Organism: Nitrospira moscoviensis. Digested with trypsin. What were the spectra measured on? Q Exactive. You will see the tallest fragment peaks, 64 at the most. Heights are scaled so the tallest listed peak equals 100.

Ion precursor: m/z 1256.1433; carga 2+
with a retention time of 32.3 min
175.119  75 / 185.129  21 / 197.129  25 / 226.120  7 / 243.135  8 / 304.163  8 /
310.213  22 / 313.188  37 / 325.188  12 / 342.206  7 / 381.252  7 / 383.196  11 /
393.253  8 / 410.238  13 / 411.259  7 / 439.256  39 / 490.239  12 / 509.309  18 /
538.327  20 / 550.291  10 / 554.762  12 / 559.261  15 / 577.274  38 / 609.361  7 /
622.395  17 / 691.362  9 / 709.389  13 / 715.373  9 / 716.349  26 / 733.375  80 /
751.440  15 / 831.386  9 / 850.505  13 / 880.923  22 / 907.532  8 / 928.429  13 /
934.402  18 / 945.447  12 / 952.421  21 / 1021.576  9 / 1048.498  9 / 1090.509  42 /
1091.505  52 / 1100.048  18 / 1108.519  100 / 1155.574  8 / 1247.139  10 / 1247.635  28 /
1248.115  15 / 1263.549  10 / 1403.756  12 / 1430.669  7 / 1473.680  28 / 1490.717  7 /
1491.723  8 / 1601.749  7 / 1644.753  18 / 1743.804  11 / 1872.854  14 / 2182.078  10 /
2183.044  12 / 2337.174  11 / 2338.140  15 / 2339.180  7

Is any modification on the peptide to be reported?
No modifications to list.

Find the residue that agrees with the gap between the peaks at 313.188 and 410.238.
The observed gap, 97.050, agrees with the residue mass of proline (P), 97.053.

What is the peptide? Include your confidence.
ALQPVIEVGNPLGDYPDRSWER
Reliability: 0.99

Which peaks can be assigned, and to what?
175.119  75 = y1 / 185.129  21 = b2 / 197.129  25 = int(PV) / 226.120  7 = int(QP) / 243.135  8 = int(IE) / 304.163  8 = y2 /
310.213  22 = int(PVI) / 313.188  37 = b3 / 325.188  12 = int(QPV) / 342.206  7 = int(VIE) / 381.252  7 = ? / 383.196  11 = int(PLGD) /
393.253  8 = ? / 410.238  13 = b4 / 411.259  7 = ? / 439.256  39 = int(PVIE) / 490.239  12 = y3 / 509.309  18 = b5 /
538.327  20 = int(PVIEV) / 550.291  10 = ? / 554.762  12 = ? / 559.261  15 = y4-18 / 577.274  38 = y4 / 609.361  7 = ? /
622.395  17 = b6 / 691.362  9 = ? / 709.389  13 = ? / 715.373  9 = ? / 716.349  26 = y5-17 / 733.375  80 = y5 /
751.440  15 = b7 / 831.386  9 = y14^2 / 850.505  13 = b8 / 880.923  22 = y15^2 / 907.532  8 = b9 / 928.429  13 = y7-17 /
934.402  18 = ? / 945.447  12 = y7 / 952.421  21 = ? / 1021.576  9 = b10 / 1048.498  9 = ? / 1090.509  42 = y8-18 /
1091.505  52 = y8-18+i / 1100.048  18 = y19^2 / 1108.519  100 = y8 / 1155.574  8 = ? / 1247.139  10 = precursor-18^2 / 1247.635  28 = precursor-17^2 /
1248.115  15 = ? / 1263.549  10 = y10-17 / 1403.756  12 = b14 / 1430.669  7 = ? / 1473.680  28 = y12-17 / 1490.717  7 = y12 /
1491.723  8 = y12+i / 1601.749  7 = ? / 1644.753  18 = y14-17 / 1743.804  11 = y15-17 / 1872.854  14 = y16-17 / 2182.078  10 = y19-17 /
2183.044  12 = ? / 2337.174  11 = b21 / 2338.140  15 = ? / 2339.180  7 = ?

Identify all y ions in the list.
y1, y2, y3, y4, y5, y7, y8, y12, y14, y15 and y19.

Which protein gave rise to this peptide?
Putative Nitrite oxidoreductase, alpha subunit (NITMOv2_4033, A0A0K2GIJ5), residues 30 to 51; it is shared, with other genes numbering 3.

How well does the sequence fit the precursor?
By calculation the m/z is 1256.1350, which means an error of +6.6 ppm.

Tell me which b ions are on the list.
b2, b3, b4, b5, b6, b7, b8, b9, b10, b14 and b21.